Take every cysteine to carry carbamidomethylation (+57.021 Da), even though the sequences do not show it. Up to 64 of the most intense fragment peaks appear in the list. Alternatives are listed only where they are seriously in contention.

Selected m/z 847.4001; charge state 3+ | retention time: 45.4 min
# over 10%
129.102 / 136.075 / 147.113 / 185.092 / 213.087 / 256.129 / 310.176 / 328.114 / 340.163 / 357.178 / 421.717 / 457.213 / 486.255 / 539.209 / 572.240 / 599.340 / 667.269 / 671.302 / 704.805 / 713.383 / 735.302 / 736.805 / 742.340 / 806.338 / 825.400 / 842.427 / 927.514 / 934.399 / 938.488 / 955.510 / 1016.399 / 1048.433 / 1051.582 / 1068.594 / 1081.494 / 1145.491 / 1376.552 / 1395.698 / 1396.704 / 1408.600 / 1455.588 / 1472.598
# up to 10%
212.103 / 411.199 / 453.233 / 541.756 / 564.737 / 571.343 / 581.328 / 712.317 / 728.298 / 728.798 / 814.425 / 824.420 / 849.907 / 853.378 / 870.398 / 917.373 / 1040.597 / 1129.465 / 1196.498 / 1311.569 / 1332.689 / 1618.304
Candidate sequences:
1. KEDLLNEIIPDDPNQAYDM(ox)YK, high
Precursor error: -0.1 ppm
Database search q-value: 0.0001
Precursor neutral mass: 2539.178 Da
Order not shown by the fragments: K1-L4, P10-D12
What each peak is: y(1)-H2O = 129.10, immonium Y = 136.08, y(1) = 147.11, int. PD-CO = 185.09, int. PN = 212.10, int. PD = 213.09, y(2) = 310.18, int. PDD = 328.11, int. PNQ = 340.16, int. LNE = 357.18, int. PNQA = 411.20, b(7)++ = 421.72, y(3) = 457.21, b(4) = 486.26, int. PDDPN = 539.21, y(9)-NH3++ = 564.74, a(5) = 571.34, y(4) = 572.24, b(5)-H2O = 581.33, b(5) = 599.34, int. PDDPNQ = 667.27, y(5)-CH4SO = 671.30, y(12)-CH4SO++ = 704.81, b(6) = 713.38, y(5) = 735.30, y(12)++ = 736.81, y(6)-CH4SO = 742.34, y(6) = 806.34, b(7)-H2O = 824.42, b(7)-NH3 = 825.40, b(7) = 842.43, y(7)-CH4SO = 870.40, y(7)-NH3 = 917.37, a(8) = 927.51, y(7) = 934.40, b(8)-NH3 = 938.49, b(8) = 955.51, a(9) = 1040.60, y(8) = 1048.43, b(9) = 1068.59, y(9)-CH4SO = 1081.49, y(9) = 1145.49, b(12) = 1395.70, b(12) isotope = 1396.70, y(12)-CH4SO = 1408.60, y(12) = 1472.60

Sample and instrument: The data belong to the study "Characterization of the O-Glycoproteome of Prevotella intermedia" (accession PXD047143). Species sampled: Prevotella intermedia ATCC 25611 = DSM 20706. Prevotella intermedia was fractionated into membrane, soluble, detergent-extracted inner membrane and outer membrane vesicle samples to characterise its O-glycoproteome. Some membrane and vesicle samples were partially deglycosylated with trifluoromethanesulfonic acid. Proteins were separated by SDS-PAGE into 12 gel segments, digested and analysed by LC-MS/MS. Digestion of the proteins employed trypsin. Source instrument: Orbitrap Fusion Lumos.